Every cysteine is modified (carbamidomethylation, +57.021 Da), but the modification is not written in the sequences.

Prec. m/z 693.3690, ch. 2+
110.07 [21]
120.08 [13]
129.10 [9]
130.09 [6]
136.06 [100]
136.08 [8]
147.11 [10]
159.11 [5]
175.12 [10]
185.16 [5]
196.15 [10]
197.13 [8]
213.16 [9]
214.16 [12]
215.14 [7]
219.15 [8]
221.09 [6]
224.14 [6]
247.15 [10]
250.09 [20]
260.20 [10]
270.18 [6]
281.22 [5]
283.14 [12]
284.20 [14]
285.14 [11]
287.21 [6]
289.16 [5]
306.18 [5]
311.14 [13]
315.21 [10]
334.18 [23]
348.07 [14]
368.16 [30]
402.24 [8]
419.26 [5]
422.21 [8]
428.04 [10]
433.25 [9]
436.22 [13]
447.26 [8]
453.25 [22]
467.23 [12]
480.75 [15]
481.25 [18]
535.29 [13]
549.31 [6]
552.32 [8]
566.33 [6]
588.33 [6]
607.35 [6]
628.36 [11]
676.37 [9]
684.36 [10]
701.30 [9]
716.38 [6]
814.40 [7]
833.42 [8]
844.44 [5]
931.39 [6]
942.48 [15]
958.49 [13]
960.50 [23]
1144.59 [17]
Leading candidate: QLSVNQQNWLR, probability 90%
PTMs: none
Theoretical neutral mass: 1384.7211 Da
Error: +1.7 ppm
Intensity explained: 11%
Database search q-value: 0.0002
Measured neutral mass: 1384.723 Da
Residues whose order the peaks leave open: Q1-L2, S3-V4, N8-L10
Peak assignments: 1144.59 is y9; 958.49 is y7; 214.16 is a2; 684.36 is parent-H2O²⁺; 175.12 is y1; 224.14 is b2-H2O; 716.38 is y5; 588.33 is y4; 844.44 is y6

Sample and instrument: Cleavage enzyme: trypsin. The instrument was Q Exactive HF, and the fragmentation method was HCD.